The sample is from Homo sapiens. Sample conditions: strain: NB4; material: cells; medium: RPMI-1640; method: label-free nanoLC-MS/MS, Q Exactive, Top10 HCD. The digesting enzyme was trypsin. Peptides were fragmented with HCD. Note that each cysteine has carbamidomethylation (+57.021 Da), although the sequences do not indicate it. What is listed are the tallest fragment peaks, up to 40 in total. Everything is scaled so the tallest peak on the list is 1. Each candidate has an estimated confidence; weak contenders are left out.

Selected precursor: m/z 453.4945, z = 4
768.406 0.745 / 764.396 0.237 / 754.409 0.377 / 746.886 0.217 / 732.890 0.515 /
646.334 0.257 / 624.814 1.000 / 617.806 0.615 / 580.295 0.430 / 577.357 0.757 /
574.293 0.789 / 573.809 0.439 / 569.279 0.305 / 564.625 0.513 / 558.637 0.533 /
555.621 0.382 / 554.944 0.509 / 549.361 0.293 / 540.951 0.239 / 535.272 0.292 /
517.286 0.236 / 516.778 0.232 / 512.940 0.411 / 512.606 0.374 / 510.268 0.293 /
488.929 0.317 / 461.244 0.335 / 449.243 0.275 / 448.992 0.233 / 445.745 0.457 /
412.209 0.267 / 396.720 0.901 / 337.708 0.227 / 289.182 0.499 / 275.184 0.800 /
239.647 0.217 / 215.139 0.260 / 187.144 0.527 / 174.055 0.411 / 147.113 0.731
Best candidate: HLRAVPTDEARAFAEK (prob. 0.99)
PTMs: none
Elemental formula: C79H127N25O24
Monoisotopic mass: 1809.9486 Da
Cleavages seen: 9 of 15
Annotated peaks:
mz,ion
147.113,y1
239.647,b4++
289.182,b5++
337.708,b6++
396.720,y7++
412.209,y11+++
445.745,b8++
448.992,precursor-H2O++++
449.243,precursor-H2O++++ 13C
461.244,y8++
488.929,b13+++
510.268,b9++
512.606,b14+++
512.940,b14+++ 13C
549.361,a5
555.621,b15+++
558.637,y15+++
569.279,y10++
577.357,b5
617.806,y11++
732.890,b13++
768.406,b14++